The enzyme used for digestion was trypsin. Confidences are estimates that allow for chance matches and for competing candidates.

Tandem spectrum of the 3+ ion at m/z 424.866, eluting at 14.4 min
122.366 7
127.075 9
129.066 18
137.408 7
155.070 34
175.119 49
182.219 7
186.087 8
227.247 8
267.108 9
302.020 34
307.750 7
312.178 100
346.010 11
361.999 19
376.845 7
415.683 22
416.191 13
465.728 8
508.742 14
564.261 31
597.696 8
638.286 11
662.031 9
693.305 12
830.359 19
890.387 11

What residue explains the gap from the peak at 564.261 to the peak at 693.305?
Measured gap 129.044 versus residue mass 129.043: a match to glutamate (E).

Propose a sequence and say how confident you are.
1. AGQSVHEHDHR: 99%

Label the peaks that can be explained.
y2 312.178
y1 175.119
y4 564.261
y6++ 415.683
y6 830.359
b2 129.066
y8++ 508.742
y5 693.305
int. HE 267.108
int. GQ 186.087